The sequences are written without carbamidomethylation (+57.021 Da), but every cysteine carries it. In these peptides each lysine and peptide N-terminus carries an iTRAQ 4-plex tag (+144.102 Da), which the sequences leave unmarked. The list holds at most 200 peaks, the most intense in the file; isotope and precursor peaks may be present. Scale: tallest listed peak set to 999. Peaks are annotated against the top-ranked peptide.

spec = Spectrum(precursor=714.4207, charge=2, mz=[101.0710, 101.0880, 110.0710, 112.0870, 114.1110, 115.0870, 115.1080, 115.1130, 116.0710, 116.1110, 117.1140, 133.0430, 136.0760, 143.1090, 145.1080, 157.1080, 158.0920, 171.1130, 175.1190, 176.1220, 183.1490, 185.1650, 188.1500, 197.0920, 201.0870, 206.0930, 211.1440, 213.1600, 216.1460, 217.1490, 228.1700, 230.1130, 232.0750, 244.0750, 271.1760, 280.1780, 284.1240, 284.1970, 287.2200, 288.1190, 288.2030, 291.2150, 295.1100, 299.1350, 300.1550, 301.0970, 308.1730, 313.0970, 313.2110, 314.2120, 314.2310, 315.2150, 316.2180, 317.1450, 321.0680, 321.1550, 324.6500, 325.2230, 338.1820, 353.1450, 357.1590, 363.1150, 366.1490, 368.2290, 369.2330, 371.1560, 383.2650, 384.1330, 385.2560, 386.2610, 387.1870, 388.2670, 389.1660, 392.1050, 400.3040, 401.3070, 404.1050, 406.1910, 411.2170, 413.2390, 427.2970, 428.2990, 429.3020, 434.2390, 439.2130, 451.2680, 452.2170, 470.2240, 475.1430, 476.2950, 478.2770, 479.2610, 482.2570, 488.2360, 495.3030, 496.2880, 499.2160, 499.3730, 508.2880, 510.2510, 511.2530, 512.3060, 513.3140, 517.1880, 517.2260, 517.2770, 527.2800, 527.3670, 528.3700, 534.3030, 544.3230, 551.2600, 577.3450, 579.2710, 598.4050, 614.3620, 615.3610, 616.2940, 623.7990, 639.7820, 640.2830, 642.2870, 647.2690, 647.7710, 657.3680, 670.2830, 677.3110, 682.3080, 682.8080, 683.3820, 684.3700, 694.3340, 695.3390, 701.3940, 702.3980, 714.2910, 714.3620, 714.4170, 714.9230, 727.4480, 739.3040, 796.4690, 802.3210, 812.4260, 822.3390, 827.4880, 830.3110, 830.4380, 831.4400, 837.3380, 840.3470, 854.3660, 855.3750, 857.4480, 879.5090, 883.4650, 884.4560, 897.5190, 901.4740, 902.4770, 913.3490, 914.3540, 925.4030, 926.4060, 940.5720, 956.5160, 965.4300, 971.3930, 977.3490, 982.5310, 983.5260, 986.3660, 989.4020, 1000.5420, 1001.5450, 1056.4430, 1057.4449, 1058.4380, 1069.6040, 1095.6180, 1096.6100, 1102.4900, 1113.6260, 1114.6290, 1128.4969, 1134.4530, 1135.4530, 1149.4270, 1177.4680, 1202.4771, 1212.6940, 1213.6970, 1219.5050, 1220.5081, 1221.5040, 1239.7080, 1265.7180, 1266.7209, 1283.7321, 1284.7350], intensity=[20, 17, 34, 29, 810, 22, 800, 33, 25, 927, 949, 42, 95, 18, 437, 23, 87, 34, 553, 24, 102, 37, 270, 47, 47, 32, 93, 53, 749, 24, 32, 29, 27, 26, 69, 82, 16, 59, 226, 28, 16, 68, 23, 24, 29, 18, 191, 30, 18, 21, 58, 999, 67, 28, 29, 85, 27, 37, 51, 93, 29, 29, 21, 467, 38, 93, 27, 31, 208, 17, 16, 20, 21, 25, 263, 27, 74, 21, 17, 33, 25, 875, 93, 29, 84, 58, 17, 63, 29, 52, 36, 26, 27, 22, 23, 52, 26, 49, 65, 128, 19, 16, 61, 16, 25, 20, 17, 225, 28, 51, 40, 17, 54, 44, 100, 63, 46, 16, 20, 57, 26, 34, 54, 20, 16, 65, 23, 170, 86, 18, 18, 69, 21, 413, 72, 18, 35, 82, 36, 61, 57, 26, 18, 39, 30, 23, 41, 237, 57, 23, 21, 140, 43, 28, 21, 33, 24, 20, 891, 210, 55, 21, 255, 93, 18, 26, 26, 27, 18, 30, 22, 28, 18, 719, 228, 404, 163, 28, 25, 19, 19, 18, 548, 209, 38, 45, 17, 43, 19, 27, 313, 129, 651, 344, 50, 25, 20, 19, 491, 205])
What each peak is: 175.12 (y1); 288.20 (y2); 385.26 (y3); 513.31 (y4); 614.36 (y5); 701.39 (y6); 830.44 (y7); 901.47 (y8); 1000.54 (y9); 1113.63 (y10); 1212.69 (y11); 216.15 (b1); 315.22 (b2); 428.30 (b3); 527.37 (b4); 598.41 (b5); 727.45 (b6); 157.11 (y1-H2O); 158.09 (y1-NH3); 271.18 (y2-NH3); 368.23 (y3-NH3); 495.30 (y4-H2O); 496.29 (y4-NH3); 683.38 (y6-H2O); 684.37 (y6-NH3); 812.43 (y7-H2O); 883.47 (y8-H2O); 982.53 (y9-H2O); 1095.62 (y10-H2O); 796.47 (b7-H2O); 897.52 (b8-H2O); 188.15 (a1); 287.22 (a2); 400.30 (a3); 499.37 (a4); 714.42 (p²⁺); 171.11 (int(VA)); 183.15 (int(PI-CO)); 185.17 (int(VL-CO)); 201.09 (int(AE)); 211.14 (int(PI)); 213.16 (int(VL)); 230.11 (int(TQ)); 284.20 (int(LVA)); 288.12 (int(AES)); 299.14 (int(STQ-H2O)); 300.16 (int(VAE)); 317.15 (int(STQ)); 383.27 (int(VLVA)); 387.19 (int(VAES)); 389.17 (int(AEST)); 413.24 (int(LVAE)); 101.07 (imm(Q)); 112.09 (imm(R-NH3)); 145.11 (tag ion); 114.11 (reporter); 115.11 (reporter); 115.11 (reporter); 116.11 (reporter); 117.11 (reporter); 176.12 (y1 M+1); 217.15 (b1 M+1); 316.22 (b2 M+1); 369.23 (y3-NH3 M+1); 386.26 (y3 M+1); 401.31 (a3 M+1); 429.30 (b3 M+1); 528.37 (b4 M+1); 615.36 (y5 M+1); 702.40 (y6 M+1); 714.92 (p²⁺ M+1); 831.44 (y7 M+1); 902.48 (y8 M+1); 983.53 (y9-H2O M+1); 1001.55 (y9 M+1); 1114.63 (y10 M+1); 1213.70 (y11 M+1)
Best match: AVLVAESTQPIR (very strong, 99%)
Chemical formula: C60[13C]3H110N17[15N]O19
Calculated monoisotopic mass: 1426.8266 Da
Error: +0.2 ppm
Explained intensity: 68%
Order not fixed by the main ion series: none

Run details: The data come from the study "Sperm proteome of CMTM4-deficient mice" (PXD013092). In terms of species, the sample is from Mus musculus. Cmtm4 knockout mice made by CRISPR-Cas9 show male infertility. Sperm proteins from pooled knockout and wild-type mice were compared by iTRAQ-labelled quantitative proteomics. The sample: material: sperm; itraq mix: Cmtm4 knockout and wild type. Enzymatic digestion was performed using trypsin. The instrument was Q Exactive.